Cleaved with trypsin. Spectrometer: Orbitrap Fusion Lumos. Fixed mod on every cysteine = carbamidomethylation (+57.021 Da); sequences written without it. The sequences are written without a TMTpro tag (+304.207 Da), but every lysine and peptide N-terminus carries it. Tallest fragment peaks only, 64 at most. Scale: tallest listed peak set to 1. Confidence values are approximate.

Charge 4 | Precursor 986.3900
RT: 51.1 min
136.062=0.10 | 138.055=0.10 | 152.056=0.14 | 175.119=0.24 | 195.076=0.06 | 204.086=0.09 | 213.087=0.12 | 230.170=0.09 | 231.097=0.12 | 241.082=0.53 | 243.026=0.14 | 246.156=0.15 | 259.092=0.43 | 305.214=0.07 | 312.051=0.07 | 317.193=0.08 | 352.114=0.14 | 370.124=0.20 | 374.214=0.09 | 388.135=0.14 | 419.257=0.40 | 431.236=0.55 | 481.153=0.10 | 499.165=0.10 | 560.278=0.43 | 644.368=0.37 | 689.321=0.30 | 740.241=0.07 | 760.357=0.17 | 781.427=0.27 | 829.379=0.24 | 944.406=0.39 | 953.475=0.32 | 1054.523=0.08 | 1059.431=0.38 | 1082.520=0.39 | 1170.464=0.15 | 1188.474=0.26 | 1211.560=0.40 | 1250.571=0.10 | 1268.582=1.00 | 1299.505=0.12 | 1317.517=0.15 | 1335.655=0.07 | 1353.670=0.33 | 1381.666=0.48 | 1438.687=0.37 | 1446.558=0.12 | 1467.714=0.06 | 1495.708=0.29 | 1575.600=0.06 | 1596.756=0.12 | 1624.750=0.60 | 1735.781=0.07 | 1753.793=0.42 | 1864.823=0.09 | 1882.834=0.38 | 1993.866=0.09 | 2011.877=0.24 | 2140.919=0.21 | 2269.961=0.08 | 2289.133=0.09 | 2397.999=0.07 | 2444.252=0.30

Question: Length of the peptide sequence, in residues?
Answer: The peptide has 33 residues.

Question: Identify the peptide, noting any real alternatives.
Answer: NPQHGDEEGLGGEEEEEEEEEEDDS[+79.9663]AEEGGAAR, 99%

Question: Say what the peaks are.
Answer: 1268.582 (b9); 1624.750 (b13); 431.236 (y5); 241.082 (int. EE-H2O); 1381.666 (b10); 259.092 (int. EE); 560.278 (y6); 1753.793 (b14); 419.257 (b1); 1211.560 (b8); 944.406 (y10-H3PO4); 1082.520 (b7); 1059.431 (y11-H3PO4); 1882.834 (b15); 644.368 (b3); 1438.687 (b11); 1353.670 (a10); 953.475 (b6); 689.321 (y7); 1495.708 (b12); 781.427 (b4); 1188.474 (y12-H3PO4); 829.379 (y9-H3PO4); 175.119 (y1); 2011.877 (b16); 2140.919 (b17); 370.124 (int. EEE-H2O); 760.357 (y8); 1317.517 (y13-H3PO4); 246.156 (y2); 388.135 (int. EEE); 231.097 (int. EE-CO); 1446.558 (y14-H3PO4); 1596.756 (a13); 1250.571 (b9-H2O); 1864.823 (b15-H2O); 1993.866 (b16-H2O); 374.214 (y4); 2269.961 (b18); 1054.523 (a7); 317.193 (y3); 1735.781 (b14-H2O); 305.214 (cleaved tag); 1575.600 (y15-H3PO4); 1467.714 (a12)

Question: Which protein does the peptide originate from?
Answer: Lysine-specific demethylase 2A (Kdm2a, P59997), residues 844 to 876.

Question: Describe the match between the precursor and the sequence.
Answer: The error is -0.2 ppm relative to the theoretical m/z of 986.3902.